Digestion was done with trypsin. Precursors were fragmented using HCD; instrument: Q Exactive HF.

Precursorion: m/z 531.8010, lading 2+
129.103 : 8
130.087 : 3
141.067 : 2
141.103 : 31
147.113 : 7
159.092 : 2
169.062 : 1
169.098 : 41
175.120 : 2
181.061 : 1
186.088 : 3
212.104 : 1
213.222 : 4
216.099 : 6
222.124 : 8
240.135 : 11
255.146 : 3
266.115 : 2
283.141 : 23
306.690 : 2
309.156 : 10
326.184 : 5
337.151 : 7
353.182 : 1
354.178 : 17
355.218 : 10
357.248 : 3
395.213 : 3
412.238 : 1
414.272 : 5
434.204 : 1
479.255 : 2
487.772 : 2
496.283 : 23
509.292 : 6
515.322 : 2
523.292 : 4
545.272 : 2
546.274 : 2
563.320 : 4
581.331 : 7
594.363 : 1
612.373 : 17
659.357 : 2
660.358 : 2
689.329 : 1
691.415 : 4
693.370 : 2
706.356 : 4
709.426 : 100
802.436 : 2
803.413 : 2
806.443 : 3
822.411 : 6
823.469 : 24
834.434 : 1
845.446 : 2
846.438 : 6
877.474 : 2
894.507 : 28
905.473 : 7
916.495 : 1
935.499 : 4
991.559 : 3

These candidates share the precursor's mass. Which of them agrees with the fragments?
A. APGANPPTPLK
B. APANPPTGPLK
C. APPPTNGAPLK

APANPPTGPLK, option B. Matching b and y ions: 9 for A, 19 for B and 9 for C.

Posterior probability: 99%
Assignments: 147.11 = y1 +K, 357.25 = y3 +PL, 414.27 = y4 +G, 515.32 = y5 +T, 612.37 = y6 +P, 306.69 = y6++, 709.43 = y7 +P, 355.22 = y7++, 823.47 = y8 +N, 412.24 = y8++, 894.51 = y9 +A, 991.56 = y10 +P, 496.28 = y10++, 169.10 = b2 +AP, 240.14 = b3 +A, 354.18 = b4 +N, 706.36 = b8, 803.41 = b9 +P, 916.50 = b10 +L, 129.10 = y1-H2O, 130.09 = y1-NH3, 594.36 = y6-H2O, 691.42 = y7-H2O, 806.44 = y8-NH3, 877.47 = y9-NH3, 487.77 = y10-NH3++, 222.12 = b3-H2O, 337.15 = b4-NH3, 434.20 = b5-NH3, 689.33 = b8-NH3, 141.10 = a2, 326.18 = a4, 523.29 = prec-NH3++, 186.09 = internal AN, 212.10 = internal NP, 283.14 = internal PAN, 309.16 = internal NPP, 353.18 = internal PPTG, 563.32 = internal PPTGPL